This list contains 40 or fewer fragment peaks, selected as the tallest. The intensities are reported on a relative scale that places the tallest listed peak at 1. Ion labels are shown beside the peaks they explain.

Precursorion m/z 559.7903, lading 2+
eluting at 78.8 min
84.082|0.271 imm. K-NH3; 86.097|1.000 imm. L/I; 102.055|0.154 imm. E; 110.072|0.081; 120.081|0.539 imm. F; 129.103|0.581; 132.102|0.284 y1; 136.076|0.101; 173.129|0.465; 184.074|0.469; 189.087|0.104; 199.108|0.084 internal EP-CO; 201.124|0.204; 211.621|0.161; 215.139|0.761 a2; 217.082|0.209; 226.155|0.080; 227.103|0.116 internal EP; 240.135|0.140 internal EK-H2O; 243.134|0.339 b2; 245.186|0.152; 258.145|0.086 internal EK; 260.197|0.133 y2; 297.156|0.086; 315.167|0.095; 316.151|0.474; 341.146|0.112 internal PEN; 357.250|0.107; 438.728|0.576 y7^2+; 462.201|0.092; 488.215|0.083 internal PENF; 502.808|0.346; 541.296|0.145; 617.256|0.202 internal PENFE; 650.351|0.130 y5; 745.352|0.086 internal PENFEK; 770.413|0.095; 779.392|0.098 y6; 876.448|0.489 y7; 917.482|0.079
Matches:
1) LEPENFEKL (0.99)
Modified residues: none | Calculated mass: 1117.5655 Da | Mass error: +0.5 ppm | Matched intensity: 58% | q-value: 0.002 | Source protein: Ubiquitin carboxyl-terminal hydrolase isozyme L5 (UCHL5, Q9Y5K5) | Position in protein: 38-46

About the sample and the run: The origin of the sample is Homo sapiens. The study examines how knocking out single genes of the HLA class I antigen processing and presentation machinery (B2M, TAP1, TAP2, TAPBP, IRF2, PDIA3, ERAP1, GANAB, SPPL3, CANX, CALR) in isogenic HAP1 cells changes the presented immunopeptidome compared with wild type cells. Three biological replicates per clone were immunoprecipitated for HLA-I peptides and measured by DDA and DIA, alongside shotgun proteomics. Experimental condition: strain: HAP1; material: cultured cells; extract: HLA class I immunopeptides (W6/32 immunoprecipitation). Digestion: none; peptides measured without protease treatment. Data were collected with HCD fragmentation on Q Exactive HF.